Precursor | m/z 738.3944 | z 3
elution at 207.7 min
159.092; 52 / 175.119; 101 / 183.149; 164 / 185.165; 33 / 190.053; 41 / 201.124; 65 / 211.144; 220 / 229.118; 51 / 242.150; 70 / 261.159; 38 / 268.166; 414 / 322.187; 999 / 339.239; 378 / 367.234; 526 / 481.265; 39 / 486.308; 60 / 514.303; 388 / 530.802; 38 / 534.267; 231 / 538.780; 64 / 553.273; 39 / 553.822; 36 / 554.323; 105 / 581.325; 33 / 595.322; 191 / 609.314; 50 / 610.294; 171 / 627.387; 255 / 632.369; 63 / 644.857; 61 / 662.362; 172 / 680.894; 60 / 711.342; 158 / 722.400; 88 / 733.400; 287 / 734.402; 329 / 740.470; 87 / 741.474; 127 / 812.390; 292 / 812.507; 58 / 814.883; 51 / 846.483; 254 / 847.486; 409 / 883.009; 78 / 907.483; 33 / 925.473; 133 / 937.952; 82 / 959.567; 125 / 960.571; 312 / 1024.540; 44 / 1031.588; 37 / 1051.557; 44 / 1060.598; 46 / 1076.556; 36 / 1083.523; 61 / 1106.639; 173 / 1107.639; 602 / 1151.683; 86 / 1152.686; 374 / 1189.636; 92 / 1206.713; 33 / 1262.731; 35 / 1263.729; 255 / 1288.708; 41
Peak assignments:
ion	m/z
y7	812.390
b2	211.144
b11²⁺	595.322
y5	610.294
a2	183.149
y6	711.342
y8	925.473
y1	175.119
b11	1189.636
b6	722.400
b12²⁺	644.857
b5	609.314
b10	1060.598
y9	1024.540
b12	1288.708
y4	553.273
b9²⁺	481.265
b10²⁺	530.802
Shortlist:
- LPNFHIPAAVEVLTTGTYNR, very strong
Elemental formula: C101H157N27O29 | Calculated monoisotopic mass: 2212.1641 Da | Error: -1.2 ppm | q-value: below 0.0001 | From protein: Mediator of RNA polymerase II transcription subunit 14 (MED14, Q9W0P8) | Stretches of unproven order: L1-P2, N3-H5, P7-A9, T17-N19

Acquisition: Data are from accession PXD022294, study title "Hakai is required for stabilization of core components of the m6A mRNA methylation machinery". This one is from Drosophila melanogaster. Proteolytic enzyme: trypsin. The peptide ions were fragmented by HCD; the mass spectrometer was Q Exactive Plus.